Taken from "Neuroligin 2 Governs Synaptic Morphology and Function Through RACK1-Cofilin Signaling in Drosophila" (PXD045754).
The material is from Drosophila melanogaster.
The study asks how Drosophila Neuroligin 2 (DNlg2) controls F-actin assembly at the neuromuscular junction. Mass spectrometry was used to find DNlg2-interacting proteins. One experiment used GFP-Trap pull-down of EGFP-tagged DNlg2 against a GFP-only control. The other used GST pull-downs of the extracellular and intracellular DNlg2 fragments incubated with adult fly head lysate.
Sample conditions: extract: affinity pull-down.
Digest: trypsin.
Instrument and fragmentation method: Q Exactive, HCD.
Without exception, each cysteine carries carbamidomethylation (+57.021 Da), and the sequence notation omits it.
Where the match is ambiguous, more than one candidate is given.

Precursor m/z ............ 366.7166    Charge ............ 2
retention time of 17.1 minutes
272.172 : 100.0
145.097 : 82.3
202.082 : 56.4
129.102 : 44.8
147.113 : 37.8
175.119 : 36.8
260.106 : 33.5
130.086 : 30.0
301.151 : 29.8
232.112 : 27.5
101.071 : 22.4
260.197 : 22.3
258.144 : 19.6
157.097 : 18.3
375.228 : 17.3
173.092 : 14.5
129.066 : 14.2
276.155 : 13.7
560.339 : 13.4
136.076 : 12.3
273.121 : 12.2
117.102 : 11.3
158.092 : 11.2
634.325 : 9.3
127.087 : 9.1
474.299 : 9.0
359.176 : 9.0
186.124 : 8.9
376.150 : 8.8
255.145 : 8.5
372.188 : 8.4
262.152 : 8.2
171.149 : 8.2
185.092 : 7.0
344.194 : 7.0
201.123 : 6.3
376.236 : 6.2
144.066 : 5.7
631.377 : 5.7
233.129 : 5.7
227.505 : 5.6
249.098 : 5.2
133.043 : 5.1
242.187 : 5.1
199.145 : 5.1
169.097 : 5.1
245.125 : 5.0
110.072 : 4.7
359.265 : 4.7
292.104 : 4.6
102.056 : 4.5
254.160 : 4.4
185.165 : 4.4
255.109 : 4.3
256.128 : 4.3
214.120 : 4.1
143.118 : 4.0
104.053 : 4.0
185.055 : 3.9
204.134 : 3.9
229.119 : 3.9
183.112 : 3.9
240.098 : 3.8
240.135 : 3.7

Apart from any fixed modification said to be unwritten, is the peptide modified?
None.

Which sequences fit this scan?
TASNVLK
ID confidence: 0.99

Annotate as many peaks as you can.
y1 = 147.11, y2 = 260.20, y3 = 359.27, y5 = 560.34, y6 = 631.38, b2 = 173.09, y1-H2O = 129.10, y1-NH3 = 130.09, y2-H2O = 242.19, a2 = 145.10, ASN-H2O internal = 255.11, ASN internal = 273.12, SNV internal = 301.15, ASNV internal = 372.19

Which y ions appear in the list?
y1, y2, y3, y5 and y6.

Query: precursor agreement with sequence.
The computed m/z is 366.7162; the error is therefore +1.2 ppm.